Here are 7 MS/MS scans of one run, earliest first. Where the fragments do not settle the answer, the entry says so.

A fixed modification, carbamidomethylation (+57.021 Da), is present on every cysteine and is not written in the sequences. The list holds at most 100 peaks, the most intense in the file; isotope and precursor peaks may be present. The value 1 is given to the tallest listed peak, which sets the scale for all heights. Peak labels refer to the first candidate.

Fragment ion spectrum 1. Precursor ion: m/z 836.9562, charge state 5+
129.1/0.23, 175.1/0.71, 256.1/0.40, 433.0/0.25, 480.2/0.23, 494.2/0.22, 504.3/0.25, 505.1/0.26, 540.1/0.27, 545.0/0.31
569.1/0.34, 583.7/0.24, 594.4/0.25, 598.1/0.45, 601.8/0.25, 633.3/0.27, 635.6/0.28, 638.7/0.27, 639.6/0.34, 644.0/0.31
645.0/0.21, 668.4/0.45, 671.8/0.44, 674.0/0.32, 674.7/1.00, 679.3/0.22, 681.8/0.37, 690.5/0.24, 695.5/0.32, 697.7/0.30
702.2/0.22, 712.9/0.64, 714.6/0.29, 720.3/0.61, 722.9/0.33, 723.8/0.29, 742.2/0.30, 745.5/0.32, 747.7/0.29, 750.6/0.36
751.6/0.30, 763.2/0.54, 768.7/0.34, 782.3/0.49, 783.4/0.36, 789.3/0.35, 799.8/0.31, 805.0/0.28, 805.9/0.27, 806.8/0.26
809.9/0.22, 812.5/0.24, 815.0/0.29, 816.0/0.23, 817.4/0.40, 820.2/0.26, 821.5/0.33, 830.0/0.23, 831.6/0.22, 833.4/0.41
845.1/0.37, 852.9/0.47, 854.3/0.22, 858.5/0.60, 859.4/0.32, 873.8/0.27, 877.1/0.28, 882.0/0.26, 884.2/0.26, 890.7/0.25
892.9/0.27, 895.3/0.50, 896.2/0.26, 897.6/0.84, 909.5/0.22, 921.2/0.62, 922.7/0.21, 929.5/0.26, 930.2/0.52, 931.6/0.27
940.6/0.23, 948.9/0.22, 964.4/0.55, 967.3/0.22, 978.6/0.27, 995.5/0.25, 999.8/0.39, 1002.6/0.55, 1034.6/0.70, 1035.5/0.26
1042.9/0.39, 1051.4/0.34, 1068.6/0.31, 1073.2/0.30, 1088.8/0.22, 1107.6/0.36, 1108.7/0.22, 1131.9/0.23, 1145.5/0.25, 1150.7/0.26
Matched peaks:
- y4+, 504.3
- y5+ +E, 633.3
- y6+ +S, 720.3
- y7+ +I, 833.4
- y9+ +SN, 1034.6
- y18++, 1068.6
- y18+++, 712.9
- y21+++ +S[+79.9663]DD, 845.1
- b7+, 763.2
- b10++ +TTN, 540.1
- y6-H2O+, 702.2
- y8-H2O+, 929.5
- b5-H2O+, 480.2
- b21-H3PO4++, 1131.9
- y1+ or b2+, 175.1
- p-H3PO4^5, 817.4
- y9+ 13C, 1035.5
Peptide call: SSVSHHQTTNDTSQHS[+79.9663]DDDSNDRRENDSNISETVER picked at isotope +1
Posterior probability: 20%
Other possibilities: SSVSHHQTTNDTS[+79.9663]QHSDDDSNDRRENDSNISETVER picked at isotope +1 (confidence 15%); SS[+79.9663]VSHHQTTNDTSQHSDDDSNDRRENDSNISETVER picked at isotope +1 (confidence 10%); SSVSHHQTTNDT[+79.9663]SQHSDDDSNDRRENDSNISETVER picked at isotope +1 (confidence 10%)
Localization is not certain.

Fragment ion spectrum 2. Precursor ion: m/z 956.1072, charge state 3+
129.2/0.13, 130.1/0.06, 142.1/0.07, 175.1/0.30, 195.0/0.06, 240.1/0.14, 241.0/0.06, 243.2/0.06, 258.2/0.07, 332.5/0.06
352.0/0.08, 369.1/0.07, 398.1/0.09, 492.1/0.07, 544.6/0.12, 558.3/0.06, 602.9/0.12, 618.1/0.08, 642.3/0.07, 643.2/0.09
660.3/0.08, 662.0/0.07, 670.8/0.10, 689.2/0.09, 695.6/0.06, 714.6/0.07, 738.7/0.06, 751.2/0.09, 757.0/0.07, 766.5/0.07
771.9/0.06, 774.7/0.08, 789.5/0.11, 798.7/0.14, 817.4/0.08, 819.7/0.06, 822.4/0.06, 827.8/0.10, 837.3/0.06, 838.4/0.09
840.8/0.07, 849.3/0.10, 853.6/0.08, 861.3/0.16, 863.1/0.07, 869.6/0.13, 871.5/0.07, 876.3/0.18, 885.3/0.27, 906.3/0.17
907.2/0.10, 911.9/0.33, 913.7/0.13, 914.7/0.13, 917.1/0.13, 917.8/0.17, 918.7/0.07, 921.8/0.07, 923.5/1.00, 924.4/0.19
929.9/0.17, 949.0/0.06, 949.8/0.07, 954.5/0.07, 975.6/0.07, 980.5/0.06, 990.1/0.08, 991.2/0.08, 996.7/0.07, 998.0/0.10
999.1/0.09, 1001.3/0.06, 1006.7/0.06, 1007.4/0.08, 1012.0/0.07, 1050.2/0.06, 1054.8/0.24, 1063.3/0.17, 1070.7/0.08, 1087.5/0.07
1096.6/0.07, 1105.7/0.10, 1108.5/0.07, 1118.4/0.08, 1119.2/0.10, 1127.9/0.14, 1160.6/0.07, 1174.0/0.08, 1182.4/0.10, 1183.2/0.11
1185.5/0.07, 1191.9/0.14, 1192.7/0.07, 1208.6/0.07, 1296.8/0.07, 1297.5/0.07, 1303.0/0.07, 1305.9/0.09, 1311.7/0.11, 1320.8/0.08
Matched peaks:
- y1+ +R, 175.1
- y10+, 1185.5
- y18++, 998.0
- y19++ +N, 1054.8
- b2+ +KE, 258.2
- b5+ +EQQ, 643.2
- b7+ +NN, 871.5
- b15++, 840.8
- b16++ +A, 876.3
- y7-NH3+, 817.4
- y10-H3PO4+, 1087.5
- y10-H3PO4++, 544.6
- y16-H3PO4++, 849.3
- y17-H3PO4++, 885.3
- y18-H3PO4++, 949.0
- y20-H3PO4++, 1063.3
- b2-H2O+, 240.1
- b3-H2O+, 369.1
- b18-H2O++, 1007.4
- b22-H3PO4++, 1183.2
- p-H3PO4+++, 923.5
Peptide call: KEEQQNNQATAGEHDAS[+79.9663]ITRSSLDR picked at isotope +1
Posterior probability: 30%
Other possibilities: KEEQQNNQATAGEHDASITRSS[+79.9663]LDR picked at isotope +1 (confidence 25%); KEEQQNNQATAGEHDASITRS[+79.9663]SLDR picked at isotope +1 (confidence 25%); KEEQQNNQATAGEHDASIT[+79.9663]RSSLDR picked at isotope +1 (confidence 15%)
Localization is not certain.

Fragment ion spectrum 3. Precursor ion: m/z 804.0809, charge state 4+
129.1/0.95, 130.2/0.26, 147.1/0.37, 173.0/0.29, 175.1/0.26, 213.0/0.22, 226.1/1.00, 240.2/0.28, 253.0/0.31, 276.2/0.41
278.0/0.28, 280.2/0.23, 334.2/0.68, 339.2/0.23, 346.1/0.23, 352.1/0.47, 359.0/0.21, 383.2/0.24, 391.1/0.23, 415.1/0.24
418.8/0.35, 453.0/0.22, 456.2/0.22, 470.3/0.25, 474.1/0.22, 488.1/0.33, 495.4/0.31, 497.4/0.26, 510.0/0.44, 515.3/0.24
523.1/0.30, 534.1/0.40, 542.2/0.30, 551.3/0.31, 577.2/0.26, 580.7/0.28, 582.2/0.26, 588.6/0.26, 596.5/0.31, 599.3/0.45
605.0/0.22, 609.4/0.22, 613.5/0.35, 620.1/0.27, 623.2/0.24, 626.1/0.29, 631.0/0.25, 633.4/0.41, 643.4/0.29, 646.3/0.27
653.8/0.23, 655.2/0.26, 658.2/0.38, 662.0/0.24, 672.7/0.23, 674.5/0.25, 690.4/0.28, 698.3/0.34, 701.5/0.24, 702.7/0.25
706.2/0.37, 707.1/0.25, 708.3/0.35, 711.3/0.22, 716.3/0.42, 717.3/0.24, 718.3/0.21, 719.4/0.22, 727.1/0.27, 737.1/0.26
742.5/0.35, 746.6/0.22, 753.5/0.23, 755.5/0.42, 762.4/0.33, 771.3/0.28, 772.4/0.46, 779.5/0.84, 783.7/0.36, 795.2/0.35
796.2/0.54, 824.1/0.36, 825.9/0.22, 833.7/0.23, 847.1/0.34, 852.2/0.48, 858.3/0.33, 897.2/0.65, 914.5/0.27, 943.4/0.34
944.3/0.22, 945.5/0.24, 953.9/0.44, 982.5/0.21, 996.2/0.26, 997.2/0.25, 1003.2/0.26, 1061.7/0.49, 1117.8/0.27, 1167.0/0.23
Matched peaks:
- y1+ +R, 175.1
- y2+ +T, 276.2
- y4+ +EE, 534.1
- y5+ +V, 633.4
- y7+ +ET[+79.9663], 943.4
- y14++, 852.2
- y16++ +GE, 945.5
- y17++ +D, 1003.2
- b2+ +KP, 226.1
- b6+, 620.1
- b11++, 605.0
- b14++ +DGE, 755.5
- b15++ +G, 783.7
- b15+++, 523.1
- y6-H3PO4+, 716.3
- b8-H3PO4++, 383.2
- b12-H3PO4++, 613.5
- b18-H3PO4++, 914.5
- p-H3PO4++++, 779.5
- y7+ 13C, 944.3
Peptide call: KPS[+79.9663]IGGDKSEEDGEGEDDKSEET[+79.9663]VEETR picked at isotope +1
Posterior probability: 65%
Other possibilities: KPSIGGDKS[+79.9663]EEDGEGEDDKSEET[+79.9663]VEETR picked at isotope +1 (confidence 30%)
Localization is not certain.

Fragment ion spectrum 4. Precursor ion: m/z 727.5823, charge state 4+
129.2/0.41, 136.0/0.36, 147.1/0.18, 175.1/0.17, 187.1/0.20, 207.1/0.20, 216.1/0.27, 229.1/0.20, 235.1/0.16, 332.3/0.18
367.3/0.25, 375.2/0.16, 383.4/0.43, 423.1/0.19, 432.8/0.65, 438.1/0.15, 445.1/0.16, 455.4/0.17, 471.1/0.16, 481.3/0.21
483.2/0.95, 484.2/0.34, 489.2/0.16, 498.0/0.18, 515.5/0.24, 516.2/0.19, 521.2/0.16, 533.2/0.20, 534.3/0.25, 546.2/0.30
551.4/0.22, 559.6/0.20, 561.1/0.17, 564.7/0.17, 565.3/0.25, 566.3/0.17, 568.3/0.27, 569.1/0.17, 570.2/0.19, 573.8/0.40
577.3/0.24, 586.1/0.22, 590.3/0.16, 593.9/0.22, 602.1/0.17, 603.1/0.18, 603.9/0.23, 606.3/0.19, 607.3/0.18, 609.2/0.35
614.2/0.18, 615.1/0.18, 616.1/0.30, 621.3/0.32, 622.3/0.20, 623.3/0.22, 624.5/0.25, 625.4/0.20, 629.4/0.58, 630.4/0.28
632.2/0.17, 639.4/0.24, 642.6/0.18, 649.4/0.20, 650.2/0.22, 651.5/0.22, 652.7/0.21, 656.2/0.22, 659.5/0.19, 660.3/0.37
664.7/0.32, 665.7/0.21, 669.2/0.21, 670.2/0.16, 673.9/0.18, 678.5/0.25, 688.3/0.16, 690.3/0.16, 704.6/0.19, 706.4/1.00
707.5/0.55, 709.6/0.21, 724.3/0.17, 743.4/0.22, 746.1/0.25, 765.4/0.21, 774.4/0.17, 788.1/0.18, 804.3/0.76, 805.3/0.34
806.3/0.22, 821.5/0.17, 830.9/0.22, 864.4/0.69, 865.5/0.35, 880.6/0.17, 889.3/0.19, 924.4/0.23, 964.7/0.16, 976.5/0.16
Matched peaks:
- y1+ +K, 147.1
- y3+ +NN, 375.2
- y5+ +GN, 546.2
- y6+ +N, 660.3
- y7+ +N, 774.4
- y18++, 924.4
- b5++, 332.3
- b13++, 709.6
- y1-H2O+, 129.2
- b7-H3PO4+, 765.4
- b8-H3PO4+, 864.4
- y4+ or b4-H2O+, 489.2
- b10++ or b17-H3PO4+++, 573.8
- b12++ or b19+++, 673.9
- b8-H3PO4+ 13C, 865.5
Peptide call: T[+79.9663]STHRLSVPSVTAGNNNDSNNNGNNNK picked at isotope +1
Posterior probability: 35%
Other possibilities: TSTHRLS[+79.9663]VPSVTAGNNNDSNNNGNNNK picked at isotope +1 (confidence 25%); TS[+79.9663]THRLSVPSVTAGNNNDSNNNGNNNK picked at isotope +1 (confidence 20%); TST[+79.9663]HRLSVPSVTAGNNNDSNNNGNNNK picked at isotope +1 (confidence 15%)
Localization is not certain.

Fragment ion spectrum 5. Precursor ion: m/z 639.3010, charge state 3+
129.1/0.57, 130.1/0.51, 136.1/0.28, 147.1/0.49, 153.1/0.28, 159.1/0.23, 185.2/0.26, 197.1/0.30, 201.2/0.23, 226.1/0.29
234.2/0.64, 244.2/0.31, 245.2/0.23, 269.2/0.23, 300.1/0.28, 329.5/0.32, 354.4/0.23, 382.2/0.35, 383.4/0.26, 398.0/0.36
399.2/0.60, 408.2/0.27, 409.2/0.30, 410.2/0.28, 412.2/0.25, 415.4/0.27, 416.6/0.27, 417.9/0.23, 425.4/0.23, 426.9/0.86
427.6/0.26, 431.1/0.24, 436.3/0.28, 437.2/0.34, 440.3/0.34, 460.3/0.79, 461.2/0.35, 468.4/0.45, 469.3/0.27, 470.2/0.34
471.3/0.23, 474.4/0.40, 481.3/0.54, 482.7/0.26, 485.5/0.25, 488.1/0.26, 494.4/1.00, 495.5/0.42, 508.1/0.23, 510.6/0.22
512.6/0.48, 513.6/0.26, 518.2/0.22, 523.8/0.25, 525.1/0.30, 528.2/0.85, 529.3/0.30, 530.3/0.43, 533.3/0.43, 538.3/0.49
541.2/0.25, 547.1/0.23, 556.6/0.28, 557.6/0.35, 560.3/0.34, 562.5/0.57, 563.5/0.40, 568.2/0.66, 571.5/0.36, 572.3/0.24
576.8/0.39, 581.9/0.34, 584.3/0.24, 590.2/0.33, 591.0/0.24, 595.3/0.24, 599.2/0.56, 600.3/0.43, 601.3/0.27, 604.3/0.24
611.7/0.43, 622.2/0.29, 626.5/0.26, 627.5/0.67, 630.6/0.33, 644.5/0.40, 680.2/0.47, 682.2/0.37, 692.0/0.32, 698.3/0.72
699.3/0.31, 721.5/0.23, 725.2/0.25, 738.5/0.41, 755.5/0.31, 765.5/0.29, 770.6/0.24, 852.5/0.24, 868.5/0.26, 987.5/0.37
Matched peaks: none
Peptide call: unknown

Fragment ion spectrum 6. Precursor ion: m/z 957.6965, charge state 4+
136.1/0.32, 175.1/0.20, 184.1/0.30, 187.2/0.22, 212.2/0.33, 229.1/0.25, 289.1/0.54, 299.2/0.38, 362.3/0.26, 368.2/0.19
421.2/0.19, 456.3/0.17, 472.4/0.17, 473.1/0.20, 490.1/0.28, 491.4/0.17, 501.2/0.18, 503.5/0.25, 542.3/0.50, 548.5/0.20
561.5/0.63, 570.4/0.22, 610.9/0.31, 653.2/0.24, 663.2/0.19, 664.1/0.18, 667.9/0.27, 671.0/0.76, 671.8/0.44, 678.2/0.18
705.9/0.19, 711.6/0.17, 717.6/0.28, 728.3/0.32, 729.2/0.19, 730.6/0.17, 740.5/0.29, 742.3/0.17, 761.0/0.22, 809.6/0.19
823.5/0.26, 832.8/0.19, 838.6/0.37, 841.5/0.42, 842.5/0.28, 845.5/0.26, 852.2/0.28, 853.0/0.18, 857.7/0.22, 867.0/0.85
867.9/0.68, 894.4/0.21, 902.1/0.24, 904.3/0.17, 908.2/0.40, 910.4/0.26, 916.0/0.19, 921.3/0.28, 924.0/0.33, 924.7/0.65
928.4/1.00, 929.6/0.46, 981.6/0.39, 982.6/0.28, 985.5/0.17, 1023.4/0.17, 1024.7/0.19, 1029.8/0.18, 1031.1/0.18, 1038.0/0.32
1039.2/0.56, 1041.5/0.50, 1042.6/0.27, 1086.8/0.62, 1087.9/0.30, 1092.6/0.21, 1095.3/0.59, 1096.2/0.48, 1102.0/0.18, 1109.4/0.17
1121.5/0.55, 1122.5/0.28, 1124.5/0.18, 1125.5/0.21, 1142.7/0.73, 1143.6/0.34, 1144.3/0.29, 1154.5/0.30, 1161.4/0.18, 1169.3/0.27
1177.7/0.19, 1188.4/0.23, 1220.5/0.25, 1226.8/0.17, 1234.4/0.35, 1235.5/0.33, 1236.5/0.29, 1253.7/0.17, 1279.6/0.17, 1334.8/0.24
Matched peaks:
- y3+ +NTK, 362.3
- y4+ +Q, 490.1
- y5+ +Y, 653.2
- y6+ +S, 740.5
- y7+ +T, 841.5
- y8+ +S, 928.4
- y9+ +I, 1041.5
- y10+ +T, 1142.7
- y29+++, 1031.1
- b7+, 852.2
- b10++ +SIS, 570.4
- y4-H2O+, 472.4
- y7-H2O+, 823.5
- y8-H2O+, 910.4
- y10-NH3+, 1125.5
- b4-NH3+, 456.3
- b5-H3PO4+, 542.3
- b10-H2O+, 1121.5
- b11-H3PO4+, 1154.5
- a2+, 175.1
- b8-H3PO4++ or y7++, 421.2
- b8-H2O+ or y16++, 921.3
- imm(Y), 136.1
- y7+ 13C, 842.5
- b7+ 13C, 853.0
- y8+ 13C, 929.6
- y9+ 13C, 1042.6
- b10-H2O+ 13C, 1122.5
- y10+ 13C, 1143.6
Peptide call: TTRNS[+79.9663]PDSISIPNSGANHGNENQNVTISTSYQNTK picked at isotope +1
Posterior probability: 75%
Other possibilities: T[+79.9663]TRNSPDSISIPNSGANHGNENQNVTISTSYQNTK picked at isotope +1 (confidence 15%); TT[+79.9663]RNSPDSISIPNSGANHGNENQNVTISTSYQNTK picked at isotope +1 (confidence 5%)
Localization is not certain.

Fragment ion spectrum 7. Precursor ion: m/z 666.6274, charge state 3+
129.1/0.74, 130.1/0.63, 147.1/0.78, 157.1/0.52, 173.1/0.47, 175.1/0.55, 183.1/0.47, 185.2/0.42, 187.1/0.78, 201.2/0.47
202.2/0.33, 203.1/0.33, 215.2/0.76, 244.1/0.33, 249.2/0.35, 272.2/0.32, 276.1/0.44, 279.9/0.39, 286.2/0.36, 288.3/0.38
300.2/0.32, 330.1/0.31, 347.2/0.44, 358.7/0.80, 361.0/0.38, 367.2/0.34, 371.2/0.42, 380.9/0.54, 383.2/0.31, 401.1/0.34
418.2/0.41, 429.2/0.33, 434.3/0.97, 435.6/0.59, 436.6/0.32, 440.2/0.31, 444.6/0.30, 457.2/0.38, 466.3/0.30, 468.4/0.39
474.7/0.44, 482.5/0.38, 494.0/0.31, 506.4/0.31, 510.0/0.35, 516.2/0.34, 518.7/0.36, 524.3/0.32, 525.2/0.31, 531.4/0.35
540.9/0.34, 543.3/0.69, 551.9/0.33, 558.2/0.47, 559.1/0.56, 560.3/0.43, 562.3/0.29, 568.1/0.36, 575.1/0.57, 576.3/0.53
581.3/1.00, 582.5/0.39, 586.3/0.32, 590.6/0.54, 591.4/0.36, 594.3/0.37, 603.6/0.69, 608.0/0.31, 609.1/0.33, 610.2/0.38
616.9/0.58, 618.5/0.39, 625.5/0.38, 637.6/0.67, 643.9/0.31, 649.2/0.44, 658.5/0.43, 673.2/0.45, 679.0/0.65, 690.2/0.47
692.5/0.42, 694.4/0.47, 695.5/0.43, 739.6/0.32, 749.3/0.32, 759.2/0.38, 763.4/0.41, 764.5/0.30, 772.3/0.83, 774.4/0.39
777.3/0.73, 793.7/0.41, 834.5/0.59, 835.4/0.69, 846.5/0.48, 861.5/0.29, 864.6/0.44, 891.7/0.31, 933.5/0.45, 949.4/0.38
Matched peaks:
- y1+ +K, 147.1
- y3+ +SI, 347.2
- y4+ +S, 434.3
- y5+ +F, 581.3
- y6+ +L, 694.4
- b6+, 690.2
- b7+ +S, 777.3
- b9++ +SS[+79.9663], 516.2
- y5+ 13C, 582.5
Peptide call: SDDRESSSS[+79.9663]NASLFSSIK picked at isotope +1
Posterior probability: 40%
Other possibilities: SDDRESSS[+79.9663]SNASLFSSIK picked at isotope +1 (confidence 25%); SDDRESSSSNAS[+79.9663]LFSSIK picked at isotope +1 (confidence 15%); SDDRESS[+79.9663]SSNASLFSSIK picked at isotope +1 (confidence 10%)
Localization is not certain.

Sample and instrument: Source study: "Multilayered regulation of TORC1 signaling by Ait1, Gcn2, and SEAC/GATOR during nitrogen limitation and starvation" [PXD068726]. Sample origin: Saccharomyces cerevisiae. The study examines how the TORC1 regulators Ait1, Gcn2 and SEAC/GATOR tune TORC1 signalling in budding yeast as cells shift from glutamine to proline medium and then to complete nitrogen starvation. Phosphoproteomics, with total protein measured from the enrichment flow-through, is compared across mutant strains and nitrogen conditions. enzyme=trypsin. The data come from Orbitrap Fusion Lumos. MS2 resolution: low (0.5 m/z tolerance).